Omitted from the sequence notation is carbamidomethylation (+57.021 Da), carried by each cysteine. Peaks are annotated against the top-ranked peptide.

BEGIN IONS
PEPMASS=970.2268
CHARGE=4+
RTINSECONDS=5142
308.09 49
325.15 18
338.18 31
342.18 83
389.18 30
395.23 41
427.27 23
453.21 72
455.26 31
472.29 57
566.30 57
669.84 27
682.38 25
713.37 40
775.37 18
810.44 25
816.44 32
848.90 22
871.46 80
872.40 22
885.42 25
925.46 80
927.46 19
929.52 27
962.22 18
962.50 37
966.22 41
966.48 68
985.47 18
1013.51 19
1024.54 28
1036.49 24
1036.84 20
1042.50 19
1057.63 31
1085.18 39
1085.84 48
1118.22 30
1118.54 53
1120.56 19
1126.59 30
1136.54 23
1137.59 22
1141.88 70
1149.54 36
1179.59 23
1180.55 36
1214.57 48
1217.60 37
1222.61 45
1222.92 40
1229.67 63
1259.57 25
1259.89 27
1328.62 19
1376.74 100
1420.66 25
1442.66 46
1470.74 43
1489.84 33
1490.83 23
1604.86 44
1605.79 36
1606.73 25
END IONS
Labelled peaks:
b3: 342.18
y8: 925.46
y30³⁺: 1141.88
y13: 1442.66
y3: 395.23
y28³⁺: 1085.18
y32³⁺: 1217.60
y20²⁺: 1149.54
b4: 455.26
y29³⁺: 1118.22
y9: 1024.54
b12²⁺: 669.84
y25²⁺: 1420.66
y6: 682.38
y7: 810.44
a4: 427.27
y31³⁺: 1179.59
b3-NH3: 325.15
y17²⁺: 985.47
Assignment: LNNLAVFHEGKDIESQLNLHYGSNCVDQSSITFK (confidence 90%)
Modifications: only the fixed ones
Molecular formula: C169H261N47O56S
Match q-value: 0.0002
Neutral mass: 3876.878 Da
Order not fixed by the main ion series: L1-N2, F7-E9, G10-D12, I13-E14, S15-L17, N18-Y21, G22-C25, S29-I31, T32-K34

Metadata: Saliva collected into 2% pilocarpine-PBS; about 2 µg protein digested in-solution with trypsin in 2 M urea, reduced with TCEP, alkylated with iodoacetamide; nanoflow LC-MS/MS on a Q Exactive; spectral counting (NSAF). Recorded for this sample: organism: Ixodes scapularis; material: saliva. Enzyme used for proteolysis: trypsin. What were the spectra measured on? Q Exactive.